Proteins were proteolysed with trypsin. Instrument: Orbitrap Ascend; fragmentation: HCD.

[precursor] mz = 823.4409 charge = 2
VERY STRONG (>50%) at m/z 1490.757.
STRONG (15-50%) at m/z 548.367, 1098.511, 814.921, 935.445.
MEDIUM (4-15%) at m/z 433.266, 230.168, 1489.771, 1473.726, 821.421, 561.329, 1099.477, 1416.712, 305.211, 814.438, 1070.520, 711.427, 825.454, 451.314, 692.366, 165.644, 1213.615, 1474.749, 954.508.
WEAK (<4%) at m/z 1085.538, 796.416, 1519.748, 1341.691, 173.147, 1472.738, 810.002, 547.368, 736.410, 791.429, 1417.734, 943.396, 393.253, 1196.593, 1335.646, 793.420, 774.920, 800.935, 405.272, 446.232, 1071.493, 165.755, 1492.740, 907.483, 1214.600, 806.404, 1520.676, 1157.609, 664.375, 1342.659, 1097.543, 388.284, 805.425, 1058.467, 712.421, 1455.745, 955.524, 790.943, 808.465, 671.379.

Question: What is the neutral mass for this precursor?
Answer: 1644.867 Da, calculated as (m/z − 1.00728) × 2.

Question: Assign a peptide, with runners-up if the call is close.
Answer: [TMTpro]-QQMENYPK[TMTpro] [very strong, 99%]

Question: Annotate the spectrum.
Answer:
mz,ion
548.37,y2
1098.51,b6
814.92,prec-NH3++
935.45,b5
433.27,b1
821.42,b4
561.33,b2
305.21,whole tag
814.44,prec-H2O++
1070.52,a6
711.43,y3
825.45,y4
451.31,y1
692.37,b3
1213.62,y7
954.51,y5
1085.54,y6
1196.59,y7-NH3
405.27,a1
664.38,a3

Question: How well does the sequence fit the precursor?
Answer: Computed m/z 823.4468, giving -7.2 ppm error.

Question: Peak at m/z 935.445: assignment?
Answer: The ion b5 gives the peak at m/z 935.445; it corresponds to the first 5 residues (QQMEN), charge 1+.

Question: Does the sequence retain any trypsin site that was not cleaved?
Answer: No missed cleavages.

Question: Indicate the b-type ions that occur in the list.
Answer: b1, b2, b3, b4, b5 and b6.